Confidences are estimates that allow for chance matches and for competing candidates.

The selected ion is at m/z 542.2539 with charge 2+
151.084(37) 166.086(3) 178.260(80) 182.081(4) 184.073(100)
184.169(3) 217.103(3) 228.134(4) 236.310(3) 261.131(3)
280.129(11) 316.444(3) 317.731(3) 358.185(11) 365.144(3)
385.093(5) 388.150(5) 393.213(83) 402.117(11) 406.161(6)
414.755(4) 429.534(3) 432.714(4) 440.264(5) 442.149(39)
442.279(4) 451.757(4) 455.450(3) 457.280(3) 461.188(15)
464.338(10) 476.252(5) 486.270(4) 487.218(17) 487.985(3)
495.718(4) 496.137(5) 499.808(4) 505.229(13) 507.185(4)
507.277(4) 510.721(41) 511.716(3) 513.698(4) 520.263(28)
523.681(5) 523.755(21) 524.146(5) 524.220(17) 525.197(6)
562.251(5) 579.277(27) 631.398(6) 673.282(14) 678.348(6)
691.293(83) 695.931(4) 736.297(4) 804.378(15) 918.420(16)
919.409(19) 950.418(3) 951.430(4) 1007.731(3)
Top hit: EEFVGELNF
Posterior probability: 99%
Calculated monoisotopic mass: 1082.4920 Da; Mass error: +1.1 ppm; Share of listed intensity explained: 35%; Bonds covered: 6 of 8; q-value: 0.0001; Organism: Homo sapiens; Order not shown by the fragments: E1-F3
What each peak is:
| m/z | ion |
|---|---|
| 166.09 | y(1) |
| 280.13 | y(2) |
| 388.15 | b(3)-H2O |
| 393.21 | y(3) |
| 406.16 | b(3) |
| 487.22 | b(4)-H2O |
| 505.23 | b(4) |
| 562.25 | b(5) |
| 579.28 | y(5) |
| 673.28 | b(6)-H2O |
| 678.35 | y(6) |
| 691.29 | b(6) |
| 804.38 | b(7) |
| 918.42 | b(8) |

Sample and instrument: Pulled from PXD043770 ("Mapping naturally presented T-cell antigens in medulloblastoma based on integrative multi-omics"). This one is from Homo sapiens. Experimental condition: material: brain tumor tissue; clinical group: medulloblastoma; extract: HLA class I immunoprecipitation (W6/32). Proteolytic digestion was not part of the sample preparation. MS instrument: Orbitrap Fusion Lumos | fragmentation: CID.